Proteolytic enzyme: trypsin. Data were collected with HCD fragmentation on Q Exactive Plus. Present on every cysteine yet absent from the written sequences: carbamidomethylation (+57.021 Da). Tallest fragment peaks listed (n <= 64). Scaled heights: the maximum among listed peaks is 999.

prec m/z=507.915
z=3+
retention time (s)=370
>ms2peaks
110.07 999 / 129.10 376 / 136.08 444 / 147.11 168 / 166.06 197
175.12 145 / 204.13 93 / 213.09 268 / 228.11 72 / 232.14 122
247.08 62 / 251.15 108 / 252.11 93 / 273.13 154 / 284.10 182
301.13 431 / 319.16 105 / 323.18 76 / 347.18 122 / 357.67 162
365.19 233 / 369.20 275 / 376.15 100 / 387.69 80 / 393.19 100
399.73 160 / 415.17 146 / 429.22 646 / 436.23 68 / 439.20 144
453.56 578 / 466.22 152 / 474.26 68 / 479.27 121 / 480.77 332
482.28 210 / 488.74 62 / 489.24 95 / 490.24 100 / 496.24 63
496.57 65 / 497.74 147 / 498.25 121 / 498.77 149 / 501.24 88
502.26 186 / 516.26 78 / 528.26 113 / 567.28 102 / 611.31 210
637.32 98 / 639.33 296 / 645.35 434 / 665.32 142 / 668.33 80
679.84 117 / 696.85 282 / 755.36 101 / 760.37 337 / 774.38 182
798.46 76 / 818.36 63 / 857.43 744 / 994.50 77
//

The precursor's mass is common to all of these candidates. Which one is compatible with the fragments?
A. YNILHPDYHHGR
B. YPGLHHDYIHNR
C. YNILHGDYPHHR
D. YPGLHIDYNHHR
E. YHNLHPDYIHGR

E
b and y ions matched: 4 for A, 2 for B, 2 for C, 2 for D and 17 for E.

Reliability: very strong, 99%
Fragment assignments: immonium H (110.07), immonium Y (136.08), y1 (175.12), internal-PD (213.09), y2 (232.14), internal-LH (251.15), internal-HN (252.11), a2 (273.13), b2 (301.13), y5^2 (323.18), internal-HNL (365.19), y3 (369.20), internal-PDY (376.15), b3 (415.17), y7^2 (429.22), b7^2 (439.20), y11^3 (453.56), y4 (482.28), y8-H2O^2 (488.74), y8^2 (497.74), internal-HNLH (502.26), b4 (528.26), y10^2 (611.31), a5 (637.32), y5 (645.35), b5 (665.32), y11^2 (679.84), y6 (760.37), y7 (857.43)